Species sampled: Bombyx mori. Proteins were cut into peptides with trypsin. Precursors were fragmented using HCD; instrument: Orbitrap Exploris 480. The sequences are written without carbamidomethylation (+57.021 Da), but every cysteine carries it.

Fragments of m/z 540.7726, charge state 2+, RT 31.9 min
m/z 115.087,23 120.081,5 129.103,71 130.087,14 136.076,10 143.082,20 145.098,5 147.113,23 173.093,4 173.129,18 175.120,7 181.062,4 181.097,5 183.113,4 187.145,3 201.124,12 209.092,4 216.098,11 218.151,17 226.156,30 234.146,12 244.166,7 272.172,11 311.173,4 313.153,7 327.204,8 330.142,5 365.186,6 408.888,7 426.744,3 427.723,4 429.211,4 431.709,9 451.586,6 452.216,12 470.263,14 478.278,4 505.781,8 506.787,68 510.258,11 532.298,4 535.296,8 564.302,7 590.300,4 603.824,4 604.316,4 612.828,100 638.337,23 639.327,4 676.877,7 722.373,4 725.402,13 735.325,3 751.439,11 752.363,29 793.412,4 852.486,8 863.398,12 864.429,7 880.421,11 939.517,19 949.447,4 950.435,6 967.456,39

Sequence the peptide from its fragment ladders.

Precursor m/z 540.7726, charge 2+, neutral mass 1079.531 Da.

The y series goes from the C-terminus, and its starting value is water plus a proton (19.018):
y1 147.113: +128.095 = K
y2 234.146: +87.033 = S
y3 365.186: +131.040 = M
y4 452.216: +87.030 = S
y 752.363: +300.147 = a gap, not read here
y 880.421: +128.058 = Q
y 967.456: +87.035 = S
Mass difference, last y ion to MH+: 113.08 = L/I

Partial sequence: LSQ[300.147]SMSK. Leu and Ile weigh the same, so both are written L.

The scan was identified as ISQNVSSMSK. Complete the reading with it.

NVS weighs 300.143, for the gap of 300.147.
Peptide mass: 1079.528 Da (calculated).

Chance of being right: 99%
What each peak is: 129.103 = y1-H2O, 130.087 = y1-NH3, 147.113 = y1, 173.129 = a2, 183.113 = b2-H2O, 201.124 = b2, 234.146 = y2, 311.173 = b3-H2O, 330.142 = SQN internal, 365.186 = y3, 429.211 = SQNV internal, 431.709 = y8-H2O^2+, 452.216 = y4, 752.363 = y7, 863.398 = y8-NH3, 880.421 = y8, 949.447 = y9-H2O, 950.435 = y9-NH3, 967.456 = y9